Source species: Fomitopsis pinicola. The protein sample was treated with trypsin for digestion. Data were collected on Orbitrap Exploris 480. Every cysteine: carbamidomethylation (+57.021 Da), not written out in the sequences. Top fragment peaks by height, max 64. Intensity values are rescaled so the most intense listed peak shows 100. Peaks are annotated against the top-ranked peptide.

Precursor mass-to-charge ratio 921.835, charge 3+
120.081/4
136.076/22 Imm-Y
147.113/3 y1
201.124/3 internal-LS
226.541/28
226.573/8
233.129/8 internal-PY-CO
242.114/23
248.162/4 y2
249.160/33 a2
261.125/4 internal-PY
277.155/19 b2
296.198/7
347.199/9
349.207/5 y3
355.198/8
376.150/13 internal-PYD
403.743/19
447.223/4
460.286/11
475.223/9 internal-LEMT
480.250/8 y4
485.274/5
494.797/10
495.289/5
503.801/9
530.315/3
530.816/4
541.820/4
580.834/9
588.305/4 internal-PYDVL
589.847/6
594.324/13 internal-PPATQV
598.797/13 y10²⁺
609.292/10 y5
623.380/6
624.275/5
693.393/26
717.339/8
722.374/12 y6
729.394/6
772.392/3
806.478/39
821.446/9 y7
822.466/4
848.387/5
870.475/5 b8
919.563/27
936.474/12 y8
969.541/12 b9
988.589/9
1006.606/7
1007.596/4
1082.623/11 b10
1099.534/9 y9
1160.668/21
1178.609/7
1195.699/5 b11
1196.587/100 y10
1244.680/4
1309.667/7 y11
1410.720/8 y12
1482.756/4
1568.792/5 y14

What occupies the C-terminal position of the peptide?
Lysine (K).

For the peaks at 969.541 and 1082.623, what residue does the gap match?
Spacing 113.082 -> leucine or isoleucine (L/I), residue mass 113.084.

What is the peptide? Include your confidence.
{"YLPPATQVVLLSATLPYDVLEMTTK": 0.99}